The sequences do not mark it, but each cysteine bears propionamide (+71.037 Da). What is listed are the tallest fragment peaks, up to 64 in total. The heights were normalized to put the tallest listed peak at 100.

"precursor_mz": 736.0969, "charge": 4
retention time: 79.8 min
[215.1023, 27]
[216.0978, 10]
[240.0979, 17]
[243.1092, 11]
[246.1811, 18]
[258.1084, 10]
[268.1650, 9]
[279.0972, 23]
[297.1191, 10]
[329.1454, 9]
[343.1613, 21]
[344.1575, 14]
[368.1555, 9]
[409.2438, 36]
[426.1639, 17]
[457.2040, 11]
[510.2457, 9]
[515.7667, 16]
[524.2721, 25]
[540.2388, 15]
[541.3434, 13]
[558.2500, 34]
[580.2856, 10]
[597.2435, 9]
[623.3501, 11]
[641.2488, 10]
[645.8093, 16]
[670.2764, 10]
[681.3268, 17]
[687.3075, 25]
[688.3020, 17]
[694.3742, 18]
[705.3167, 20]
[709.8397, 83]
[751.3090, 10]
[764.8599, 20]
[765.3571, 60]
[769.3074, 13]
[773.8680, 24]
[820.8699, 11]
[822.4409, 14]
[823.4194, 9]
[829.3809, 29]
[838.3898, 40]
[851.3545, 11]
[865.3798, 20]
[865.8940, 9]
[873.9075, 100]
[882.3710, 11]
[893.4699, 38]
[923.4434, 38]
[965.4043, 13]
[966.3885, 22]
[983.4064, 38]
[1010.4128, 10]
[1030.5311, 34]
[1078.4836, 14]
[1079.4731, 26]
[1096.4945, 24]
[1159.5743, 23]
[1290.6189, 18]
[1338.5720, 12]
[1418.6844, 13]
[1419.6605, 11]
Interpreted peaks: 873.9075 (y16 2+), 709.8397 (y13 2+), 765.3571 (y14-NH3 2+), 838.3898 (y15 2+), 893.4699 (y8), 983.4064 (b8), 923.4434 (y17 2+), 409.2438 (y3), 1030.5311 (y9), 558.2500 (b5), 829.3809 (y15-H2O 2+), 215.1023 (b2), 1079.4731 (b9-NH3), 524.2721 (y4), 687.3075 (b6-H2O), 1096.4945 (b9), 773.8680 (y14 2+), 1159.5743 (y10), 279.0972 (int(YD)), 966.3885 (b8-NH3), 343.1613 (b3), 705.3167 (b6), 764.8599 (y14-H2O 2+), 694.3742 (y6), 1290.6189 (y11), 246.1811 (y2), 681.3268 (y12 2+), 240.0979 (int(EQ-H2O)), 426.1639 (int(FYD)), 645.8093 (y11 2+), 515.7667 (y9 2+), 540.2388 (b5-H2O), 344.1575 (int(QNT)), 1078.4836 (b9-H2O), 822.4409 (y7), 1418.6844 (y13), 965.4043 (b8-H2O), 243.1092 (int(QN)), 851.3545 (b7-NH3), 457.2040 (b4), 258.1084 (int(EQ)), 216.0978 (int(NT)), 580.2856 (y10 2+), 329.1454 (int(AEQ))
ID: DVQNTFYDIVAEQGAMEHAQAVDYVK
Chance of being right: 99%
Modifications: none; Formula: C129H193N33O44S; Calculated monoisotopic mass: 2940.3600 Da; Error: -0.5 ppm; Share of listed intensity explained: 83%; Backbone bonds with an ion: 21 of 25; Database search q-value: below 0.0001; Species: Bos taurus

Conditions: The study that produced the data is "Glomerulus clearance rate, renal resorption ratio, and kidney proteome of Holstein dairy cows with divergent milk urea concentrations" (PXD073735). Sample origin: Bos taurus. Recorded for this sample: strain: German Holstein; material: kidney cortex and medulla; medium: total mixed ration, 15% crude protein. Digested with trypsin. Source instrument: Q Exactive HF.